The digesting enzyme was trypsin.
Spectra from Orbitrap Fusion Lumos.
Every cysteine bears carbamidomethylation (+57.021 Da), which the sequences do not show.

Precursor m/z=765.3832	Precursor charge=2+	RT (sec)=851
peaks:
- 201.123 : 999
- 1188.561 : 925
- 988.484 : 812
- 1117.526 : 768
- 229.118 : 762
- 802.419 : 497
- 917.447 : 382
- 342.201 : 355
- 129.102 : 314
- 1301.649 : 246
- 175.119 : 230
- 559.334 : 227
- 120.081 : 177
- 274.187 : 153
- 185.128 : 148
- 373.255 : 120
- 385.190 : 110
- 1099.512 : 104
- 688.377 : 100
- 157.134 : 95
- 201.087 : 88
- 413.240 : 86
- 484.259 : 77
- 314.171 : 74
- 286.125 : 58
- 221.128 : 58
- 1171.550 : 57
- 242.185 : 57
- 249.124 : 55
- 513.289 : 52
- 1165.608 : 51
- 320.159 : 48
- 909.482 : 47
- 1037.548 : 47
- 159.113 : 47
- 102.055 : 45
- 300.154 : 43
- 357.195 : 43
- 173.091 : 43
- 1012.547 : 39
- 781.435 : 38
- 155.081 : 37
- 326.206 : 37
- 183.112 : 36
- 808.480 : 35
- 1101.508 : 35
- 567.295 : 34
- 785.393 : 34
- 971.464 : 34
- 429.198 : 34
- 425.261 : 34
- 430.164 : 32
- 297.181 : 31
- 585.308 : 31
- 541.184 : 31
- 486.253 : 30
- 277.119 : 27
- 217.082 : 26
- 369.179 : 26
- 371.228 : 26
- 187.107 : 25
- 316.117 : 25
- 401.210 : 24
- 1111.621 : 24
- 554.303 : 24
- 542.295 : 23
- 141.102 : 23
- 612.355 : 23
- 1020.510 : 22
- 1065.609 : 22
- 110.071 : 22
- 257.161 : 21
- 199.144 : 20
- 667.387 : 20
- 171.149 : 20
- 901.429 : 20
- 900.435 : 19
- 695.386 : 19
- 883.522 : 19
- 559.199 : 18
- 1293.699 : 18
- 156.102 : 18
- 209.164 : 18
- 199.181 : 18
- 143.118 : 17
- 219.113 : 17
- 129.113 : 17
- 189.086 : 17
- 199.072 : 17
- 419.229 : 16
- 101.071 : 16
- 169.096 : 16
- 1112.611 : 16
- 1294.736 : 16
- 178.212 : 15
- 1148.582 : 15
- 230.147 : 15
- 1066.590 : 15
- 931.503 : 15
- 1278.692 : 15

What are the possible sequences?
  DILAEADNEWVVR [almost certain, 99%]

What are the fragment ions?
y1: 175.119
y2: 274.187
y3: 373.255
y4: 559.334
y5: 688.377
y6: 802.419
y7: 917.447
y8: 988.484
y9: 1117.526
y10: 1188.561
y11: 1301.649
b2: 229.118
b3: 342.201
b4: 413.240
y2-NH3: 257.161
y6-NH3: 785.393
y8-NH3: 971.464
y9-H2O: 1099.512
a2: 201.123
int(LA-CO): 157.134
int(VV-CO): 171.149
int(AE-CO): 173.091
int(LA): 185.128
int(VV): 199.144
int(AE): 201.087
int(LAE): 314.171
imm. E: 102.055
imm. R: 129.113